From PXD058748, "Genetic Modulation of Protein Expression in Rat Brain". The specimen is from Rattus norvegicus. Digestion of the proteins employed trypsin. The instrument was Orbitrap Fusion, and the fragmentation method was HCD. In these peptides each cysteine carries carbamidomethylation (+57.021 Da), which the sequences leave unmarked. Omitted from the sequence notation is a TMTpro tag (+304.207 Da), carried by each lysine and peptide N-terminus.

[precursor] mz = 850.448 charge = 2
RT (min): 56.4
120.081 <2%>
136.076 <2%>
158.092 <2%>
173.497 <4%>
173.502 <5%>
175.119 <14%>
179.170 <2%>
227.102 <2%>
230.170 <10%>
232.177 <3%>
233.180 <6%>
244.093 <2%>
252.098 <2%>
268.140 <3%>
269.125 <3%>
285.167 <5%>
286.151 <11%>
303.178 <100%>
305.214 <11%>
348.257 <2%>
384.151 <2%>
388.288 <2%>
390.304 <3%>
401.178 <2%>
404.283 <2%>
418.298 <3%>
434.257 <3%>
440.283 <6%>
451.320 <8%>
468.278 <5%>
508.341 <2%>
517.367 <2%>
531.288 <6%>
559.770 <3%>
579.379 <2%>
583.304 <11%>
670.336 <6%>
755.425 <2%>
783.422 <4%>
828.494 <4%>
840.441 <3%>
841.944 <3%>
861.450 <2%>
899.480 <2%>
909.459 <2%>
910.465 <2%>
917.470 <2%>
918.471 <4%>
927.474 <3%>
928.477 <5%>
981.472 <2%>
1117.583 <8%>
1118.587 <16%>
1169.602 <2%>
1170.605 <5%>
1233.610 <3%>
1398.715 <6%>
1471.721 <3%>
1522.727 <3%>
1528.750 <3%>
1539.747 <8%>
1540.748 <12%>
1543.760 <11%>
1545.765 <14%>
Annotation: {"175.119": "y1 +R", "303.178": "y2 +Q", "531.288": "y4 +LD", "917.470": "y8", "1117.583": "y10 +SL", "468.278": "b1 +Y", "583.304": "b2 +D", "670.336": "b3 +S", "783.422": "b4 +L", "840.441": "b5 +G", "927.474": "b6 +S", "1169.602": "b8 +LE", "158.092": "y1-NH3", "285.167": "y2-H2O", "286.151": "y2-NH3", "401.178": "y3-NH3", "909.459": "b6-H2O", "440.283": "a1", "755.425": "a4", "899.480": "a6", "244.093": "int(DQ)", "136.076": "immonium Y", "305.214": "cleaved tag"}
Shortlist:
  YDSLGSLELDQR 0.99
Formula: C67[13C]7H119N17[15N]2O26
Protein match: RAC-beta serine/threonine-protein kinase (Akt2, P47197)
Species: Rattus norvegicus
Measured neutral mass: 1698.881 Da